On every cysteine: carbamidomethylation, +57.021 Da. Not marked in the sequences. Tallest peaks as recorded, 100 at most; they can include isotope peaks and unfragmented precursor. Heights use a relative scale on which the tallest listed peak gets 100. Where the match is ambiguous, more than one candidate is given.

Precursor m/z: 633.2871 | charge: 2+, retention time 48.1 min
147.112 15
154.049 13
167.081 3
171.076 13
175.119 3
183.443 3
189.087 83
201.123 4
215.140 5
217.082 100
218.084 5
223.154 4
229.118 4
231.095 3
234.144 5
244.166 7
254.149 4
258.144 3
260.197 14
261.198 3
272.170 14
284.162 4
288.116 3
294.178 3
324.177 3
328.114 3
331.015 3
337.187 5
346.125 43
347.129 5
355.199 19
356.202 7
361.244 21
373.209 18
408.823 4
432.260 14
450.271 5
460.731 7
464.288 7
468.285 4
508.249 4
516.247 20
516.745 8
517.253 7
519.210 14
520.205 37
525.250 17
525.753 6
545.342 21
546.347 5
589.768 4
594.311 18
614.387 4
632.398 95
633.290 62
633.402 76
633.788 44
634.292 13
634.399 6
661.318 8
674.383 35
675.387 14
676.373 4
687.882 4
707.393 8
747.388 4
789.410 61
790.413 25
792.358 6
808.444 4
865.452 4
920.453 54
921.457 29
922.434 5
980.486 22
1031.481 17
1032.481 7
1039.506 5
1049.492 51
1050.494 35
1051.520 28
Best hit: SEEMDELREK
Certainty: confident, 99%
Lower-ranked matches: nothing close
Formula: C50H84N14O22S
Calculated mass: 1264.5605 Da
Precursor mass error: -0.7 ppm
Intensity explained: 58%
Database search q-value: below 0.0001
Protein: Lon protease 2 (lon2, Q6MGP8)
Residues: 253-262
Protein's organism: Bdellovibrio bacteriovorus
Identified fragments: 147.112 y1+, 432.260 y3+, 545.342 y4+, 674.383 y5+, 789.410 y6+, 920.453 y7+, 460.731 y7++, 1049.492 y8+, 525.250 y8++, 589.768 y9++, 217.082 b2+, 346.125 b3+, 258.144 y2-H2O+, 1031.481 y8-H2O+, 516.247 y8-H2O++, 328.114 b3-H2O+, 189.087 a2+, 633.290 precursor++, 218.084 b2+ isotope, 347.129 b3+ isotope, 516.745 y8-H2O++ isotope, 525.753 y8++ isotope, 546.347 y4+ isotope, 633.788 precursor++ isotope, 634.292 precursor++ 2nd isotope, 675.387 y5+ isotope, 790.413 y6+ isotope, 921.457 y7+ isotope, 1032.481 y8-H2O+ isotope, 1050.494 y8+ isotope

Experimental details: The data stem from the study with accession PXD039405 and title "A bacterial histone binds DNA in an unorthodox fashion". Enzymatic digestion was performed using trypsin. Acquired with HCD fragmentation.